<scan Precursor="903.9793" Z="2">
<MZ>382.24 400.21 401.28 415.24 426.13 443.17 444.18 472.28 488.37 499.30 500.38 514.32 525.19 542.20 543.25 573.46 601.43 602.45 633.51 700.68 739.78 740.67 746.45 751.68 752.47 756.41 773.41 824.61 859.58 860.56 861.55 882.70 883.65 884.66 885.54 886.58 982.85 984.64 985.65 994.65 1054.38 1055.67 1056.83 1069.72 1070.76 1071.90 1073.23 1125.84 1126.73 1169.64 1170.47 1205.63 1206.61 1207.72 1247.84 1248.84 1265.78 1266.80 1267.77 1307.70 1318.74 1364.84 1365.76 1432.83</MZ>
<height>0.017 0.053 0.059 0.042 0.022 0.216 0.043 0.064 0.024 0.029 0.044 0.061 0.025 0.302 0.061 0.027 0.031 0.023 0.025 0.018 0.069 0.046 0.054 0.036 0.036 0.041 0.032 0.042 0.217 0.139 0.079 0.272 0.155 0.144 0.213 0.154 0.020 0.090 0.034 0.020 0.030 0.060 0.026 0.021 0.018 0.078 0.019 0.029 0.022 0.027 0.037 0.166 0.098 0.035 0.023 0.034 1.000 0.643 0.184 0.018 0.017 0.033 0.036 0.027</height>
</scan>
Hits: {"(+43.01)-FDHVPLATPNGDVLIR": "85%"}
Modifications: carbamylation on the N-terminus; Formula: C81H127N23O24; Monoisotopic mass: 1805.9424 Da; Cleavages seen: 6 of 15; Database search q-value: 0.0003; Protein match: ATP-binding cassette sub-family D member 3 (ABCD3, P28288); Residues: 442-457; Taxon: Homo sapiens; Precursor neutral mass: 1805.944 Da; Order not fixed by the main ion series: F1-H3, P5-L6, T8-D12, L14-R16
Identified fragments: y_3 401.28 | a_3 415.24 | b_3 443.17 | b_3 13C 444.18 | y_4 500.38 | a_4 514.32 | b_4 542.20 | b_4 13C 543.25 | y_12++ 633.51 | b_6 752.47 | y_9 984.64 | y_9 13C 985.65 | y_10 1055.67 | y_10 13C 1056.83 | y_12-H2O 1247.84 | y_12-NH3 1248.84 | y_12 1265.78 | y_12 13C 1266.80 | b_12 1307.70 | y_13 1364.84

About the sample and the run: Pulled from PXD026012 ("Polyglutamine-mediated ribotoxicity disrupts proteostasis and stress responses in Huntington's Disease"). Species in the dataset: Homo sapiens and Mus musculus. The sample: method: CID, ion trap MS/MS peak list (MaxQuant). Proteolysis: trypsin. Fragment m/z values are accurate only to about 0.5.